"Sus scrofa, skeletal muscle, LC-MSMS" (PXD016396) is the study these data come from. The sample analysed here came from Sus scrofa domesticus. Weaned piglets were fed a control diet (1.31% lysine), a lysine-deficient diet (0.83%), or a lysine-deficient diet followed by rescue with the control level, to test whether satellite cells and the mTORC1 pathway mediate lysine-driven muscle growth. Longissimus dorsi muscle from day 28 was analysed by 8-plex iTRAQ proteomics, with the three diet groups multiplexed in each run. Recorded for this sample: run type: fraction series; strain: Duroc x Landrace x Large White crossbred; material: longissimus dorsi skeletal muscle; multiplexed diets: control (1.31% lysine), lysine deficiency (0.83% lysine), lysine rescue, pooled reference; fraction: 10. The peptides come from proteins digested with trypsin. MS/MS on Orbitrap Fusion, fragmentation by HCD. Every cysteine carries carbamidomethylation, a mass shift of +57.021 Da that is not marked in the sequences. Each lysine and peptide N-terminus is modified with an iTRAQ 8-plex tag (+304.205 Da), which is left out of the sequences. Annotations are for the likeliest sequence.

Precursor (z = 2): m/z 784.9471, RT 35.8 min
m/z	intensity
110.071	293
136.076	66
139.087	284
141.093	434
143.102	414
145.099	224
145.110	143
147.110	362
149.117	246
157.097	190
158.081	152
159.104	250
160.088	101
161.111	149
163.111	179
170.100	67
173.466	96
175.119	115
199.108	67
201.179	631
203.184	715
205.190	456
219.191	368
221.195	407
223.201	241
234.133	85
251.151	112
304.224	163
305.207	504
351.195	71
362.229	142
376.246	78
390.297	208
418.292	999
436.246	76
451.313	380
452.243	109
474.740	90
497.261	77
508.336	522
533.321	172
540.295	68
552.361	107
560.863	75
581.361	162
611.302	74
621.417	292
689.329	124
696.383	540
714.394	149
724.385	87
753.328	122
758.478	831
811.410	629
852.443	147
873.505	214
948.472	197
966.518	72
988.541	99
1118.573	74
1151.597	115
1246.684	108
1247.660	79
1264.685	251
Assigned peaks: 451.313: y1; 508.336: y2; 621.417: y3; 758.478: y4; 873.505: y5; 988.541: y6; 1151.597: y7; 418.292: b1; 581.361: b2; 696.383: b3; 811.410: b4; 948.472: b5; 474.740: b5 2+; 1118.573: b7; 390.297: a1; 110.071: immonium H; 136.076: immonium Y
Suggested sequence: LYDN[+0.9840]HLGK - confident, 99%
Theoretical neutral mass: 1567.8820 Da
Mass error: -1.5 ppm
Intensity explained: 38%
Cleavages seen: 7 of 7
Measured neutral mass: 1567.880 Da
Order taken from the database: none